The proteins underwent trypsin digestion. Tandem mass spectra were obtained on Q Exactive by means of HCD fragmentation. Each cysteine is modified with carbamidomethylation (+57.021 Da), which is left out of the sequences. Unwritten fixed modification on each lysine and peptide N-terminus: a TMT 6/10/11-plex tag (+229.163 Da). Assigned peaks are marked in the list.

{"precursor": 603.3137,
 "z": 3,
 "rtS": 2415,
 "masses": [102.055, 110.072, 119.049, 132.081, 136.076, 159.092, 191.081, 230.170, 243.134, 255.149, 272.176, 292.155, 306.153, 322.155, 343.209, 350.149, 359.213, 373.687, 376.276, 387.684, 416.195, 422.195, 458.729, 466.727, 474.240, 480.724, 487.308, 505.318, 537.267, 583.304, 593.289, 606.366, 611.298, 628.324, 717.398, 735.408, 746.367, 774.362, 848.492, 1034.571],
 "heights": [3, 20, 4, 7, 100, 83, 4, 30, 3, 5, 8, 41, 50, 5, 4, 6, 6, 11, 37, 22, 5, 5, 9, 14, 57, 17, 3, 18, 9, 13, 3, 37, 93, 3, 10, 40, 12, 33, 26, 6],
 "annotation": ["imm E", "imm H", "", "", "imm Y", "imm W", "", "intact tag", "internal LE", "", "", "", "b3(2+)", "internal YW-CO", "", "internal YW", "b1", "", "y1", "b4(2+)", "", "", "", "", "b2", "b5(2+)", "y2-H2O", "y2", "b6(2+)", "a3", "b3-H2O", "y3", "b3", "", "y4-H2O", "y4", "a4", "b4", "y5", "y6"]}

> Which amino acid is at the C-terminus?
The residue is lysine (K).

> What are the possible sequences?
1. EDHYWLETEK	firm, 99%

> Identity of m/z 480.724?
The ion b5(2+) accounts for m/z 480.724: the first 5 residues (EDHYW), charge 2+.

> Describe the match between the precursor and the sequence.
Compared with the calculated m/z (603.3137), the error amounts to -0.1 ppm.